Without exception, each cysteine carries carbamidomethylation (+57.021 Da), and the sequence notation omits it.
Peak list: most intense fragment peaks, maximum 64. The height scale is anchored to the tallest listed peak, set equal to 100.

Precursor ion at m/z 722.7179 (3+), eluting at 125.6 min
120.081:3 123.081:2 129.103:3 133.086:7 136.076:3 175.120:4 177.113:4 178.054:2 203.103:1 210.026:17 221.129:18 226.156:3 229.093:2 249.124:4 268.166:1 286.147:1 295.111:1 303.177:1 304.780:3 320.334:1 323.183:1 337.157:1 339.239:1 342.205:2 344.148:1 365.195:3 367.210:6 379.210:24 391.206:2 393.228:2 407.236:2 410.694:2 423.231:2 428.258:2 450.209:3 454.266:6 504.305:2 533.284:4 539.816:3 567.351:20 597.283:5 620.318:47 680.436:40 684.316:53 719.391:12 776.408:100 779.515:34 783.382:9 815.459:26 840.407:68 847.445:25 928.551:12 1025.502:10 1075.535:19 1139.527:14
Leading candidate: TFPKLDILVNNAGVSFM(+15.99)QR
Reliability: 99%
Formula: C97H156N26O28S; Calculated monoisotopic mass: 2165.1303 Da; Precursor error: +0.7 ppm; Matched intensity: 77%; Bond coverage: 12 of 18; Protein match: Uncharacterized protein (CHLRE_16g685400v5, A8ISA5); Protein positions: 85-103; Organism: Chlamydomonas reinhardtii; Measured neutral mass: 2165.132 Da; Order not fixed by the main ion series: T1-F2, P3-I7, N11-A12
Ion assignments: 120.081 (imm F), 175.120 (y(1)), 221.129 (a(2)), 249.124 (b(2)), 286.147 (y(2)-17), 303.177 (y(2)), 339.239 (internal PKL), 342.205 (internal LDI), 450.209 (y(3)), 454.266 (internal PKLD), 533.284 (y(4)-64), 567.351 (internal PKLDI), 597.283 (y(4)), 620.318 (y(5)-64), 680.436 (internal PKLDIL), 684.316 (y(5)), 776.408 (y(7)-64), 783.382 (y(6)), 815.459 (b(7)), 840.407 (y(7)), 847.445 (y(8)-64), 928.551 (b(8)), 1025.502 (y(9)), 1075.535 (y(10)-64), 1139.527 (y(10))

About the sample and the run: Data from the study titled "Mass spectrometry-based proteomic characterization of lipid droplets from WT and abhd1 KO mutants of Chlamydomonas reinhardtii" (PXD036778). Sampled organism(s): Chlamydomonas reinhardtii. Conditions of this sample: material: isolated lipid droplets; treatment: nitrogen starvation; genotype: abhd1-2 knockout. Proteins were cut into peptides with trypsin. MS used: Q Exactive HF.